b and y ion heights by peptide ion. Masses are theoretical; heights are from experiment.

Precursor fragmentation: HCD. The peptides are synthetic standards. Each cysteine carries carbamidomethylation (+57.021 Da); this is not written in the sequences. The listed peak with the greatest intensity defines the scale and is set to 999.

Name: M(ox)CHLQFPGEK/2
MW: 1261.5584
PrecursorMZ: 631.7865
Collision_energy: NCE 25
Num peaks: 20
147.113 230 y1
276.155 80 y2
308.073 310 b2
333.177 60 y3
430.230 999 y4
445.132 220 b3
478.253 639 y8++
494.212 30 b8++
558.216 270 b4
558.269 120 y9++
558.734 80 b9++
577.298 320 y5
686.275 300 b5
705.357 340 y6
818.441 330 y7
833.343 669 b6
955.500 490 y8
987.418 130 b8
1115.530 60 y9
1116.460 190 b9

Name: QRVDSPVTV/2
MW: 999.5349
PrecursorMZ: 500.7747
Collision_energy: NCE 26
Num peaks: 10
118.086 90 y1
219.134 699 y2
342.177 240 b6++
391.711 70 b7++
415.255 20 y4
442.235 300 b8++
499.262 50 b4
586.294 180 b5
782.416 999 b7
883.463 140 b8

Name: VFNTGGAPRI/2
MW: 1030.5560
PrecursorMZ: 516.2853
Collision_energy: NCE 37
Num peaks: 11
132.102 10 y1
247.144 240 b2
288.203 20 y2
361.187 50 b3
385.256 230 y3
456.293 70 y4
513.314 290 y5
570.336 809 y6
671.383 549 y7
785.426 999 y8
932.495 180 y9

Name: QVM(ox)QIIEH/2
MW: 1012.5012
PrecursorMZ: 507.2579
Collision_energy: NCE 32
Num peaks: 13
156.077 999 y1
228.134 90 b2
285.119 380 y2
375.170 160 b3
393.694 120 y6++
398.203 450 y3
443.229 20 y7++
503.228 20 b4
511.287 230 y4
616.312 10 b5
639.346 140 y5
786.381 220 y6
885.450 30 y7

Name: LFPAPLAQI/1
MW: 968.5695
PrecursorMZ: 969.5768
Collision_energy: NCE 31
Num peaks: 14
260.160 90 y2
261.160 140 b2
331.198 110 y3
358.213 80 b3
429.250 50 b4
444.282 20 y4
526.302 30 b5
541.334 999 y5
612.372 50 y6
639.386 50 b6
709.424 440 y7
710.424 70 b7
838.482 20 b8
856.493 60 y8

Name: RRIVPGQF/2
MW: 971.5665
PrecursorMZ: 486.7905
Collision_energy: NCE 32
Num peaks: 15
166.086 478 y1
263.185 130 b4++
294.145 130 y2
311.711 109 b5++
313.210 109 b2
340.222 521 b6++
351.166 87 y3
404.251 934 b7++
426.294 87 b3
448.219 999 y4
525.362 434 b4
547.287 130 y5
679.436 261 b6
807.495 109 b7
816.473 65 y7